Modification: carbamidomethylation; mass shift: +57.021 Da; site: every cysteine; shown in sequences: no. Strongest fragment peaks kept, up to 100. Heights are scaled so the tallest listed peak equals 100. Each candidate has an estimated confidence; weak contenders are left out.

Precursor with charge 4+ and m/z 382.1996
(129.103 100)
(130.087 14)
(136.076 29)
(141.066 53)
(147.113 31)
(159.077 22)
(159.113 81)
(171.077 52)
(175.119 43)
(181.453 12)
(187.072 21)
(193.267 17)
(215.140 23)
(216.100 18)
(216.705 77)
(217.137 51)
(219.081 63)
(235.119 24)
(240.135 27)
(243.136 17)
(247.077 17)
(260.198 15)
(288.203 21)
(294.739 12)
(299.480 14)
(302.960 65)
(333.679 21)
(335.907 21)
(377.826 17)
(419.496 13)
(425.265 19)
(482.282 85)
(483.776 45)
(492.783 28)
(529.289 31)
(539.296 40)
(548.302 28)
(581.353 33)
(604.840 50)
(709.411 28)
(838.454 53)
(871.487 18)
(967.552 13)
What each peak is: 175.12: y1, 288.20: y2, 425.27: y3, 482.28: y4, 581.35: y5, 709.41: y6, 838.45: y7, 483.78: y8(2+), 548.30: y9(2+), 604.84: y10(2+), 187.07: b2, 539.30: y9-H2O(2+), 159.08: a2
ID: ADMLEKEQVGHIR (99%)
PTMs: none | Calculated mass: 1524.7719 Da | Backbone bonds with an ion: 11 of 12 | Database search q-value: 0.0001 | Protein: Serine/threonine-protein kinase 38 (STK38, Q15208) | Location: 123-135 | Order not shown by the fragments: A1-D2

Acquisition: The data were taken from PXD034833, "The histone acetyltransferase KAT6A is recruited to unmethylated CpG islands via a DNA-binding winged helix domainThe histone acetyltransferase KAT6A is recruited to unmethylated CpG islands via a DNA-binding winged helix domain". The sample was obtained from Homo sapiens. Affinity purification–mass spectrometry to identify interaction partners of the histone acetyltransferase KAT6A. FLAG-HA-tagged wild-type KAT6A, a winged helix WH1 KQ-AA DNA-binding mutant and a FLAG-HA-GFP control were stably expressed in HEK293 cells and immunoprecipitated, in biological triplicates. Sample details: strain: HEK293; material: cells; extract: FLAG immunoprecipitation. Peptides were generated by digestion with trypsin. Recorded with HCD fragmentation (instrument: Q Exactive HF).